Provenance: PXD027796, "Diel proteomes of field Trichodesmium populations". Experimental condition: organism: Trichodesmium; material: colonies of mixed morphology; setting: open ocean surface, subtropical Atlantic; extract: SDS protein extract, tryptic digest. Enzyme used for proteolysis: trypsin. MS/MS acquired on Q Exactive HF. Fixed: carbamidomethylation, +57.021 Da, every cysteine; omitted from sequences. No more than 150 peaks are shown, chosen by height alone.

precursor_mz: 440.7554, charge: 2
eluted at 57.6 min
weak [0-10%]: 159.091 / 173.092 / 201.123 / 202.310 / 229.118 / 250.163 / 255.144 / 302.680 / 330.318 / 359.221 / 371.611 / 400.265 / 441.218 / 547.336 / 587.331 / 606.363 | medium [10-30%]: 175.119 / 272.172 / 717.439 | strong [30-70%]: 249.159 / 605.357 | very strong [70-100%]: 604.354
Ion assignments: 175.12 -> y1 | 249.16 -> a2 | 250.16 -> a2 isotope | 255.14 -> y2-NH3 | 272.17 -> y2 | 302.68 -> y5(2+) | 359.22 -> y6(2+) | 400.27 -> y3 | 547.34 -> y4 | 587.33 -> y5-NH3 | 604.35 -> y5 | 605.36 -> y5 isotope | 606.36 -> y5 2nd isotope | 717.44 -> y6
First choice: YIGFKPR, 0.99
Mods: none | Chemical formula: C43H65N11O9 | Precursor mass error: -0.5 ppm | Share of listed intensity explained: 90% | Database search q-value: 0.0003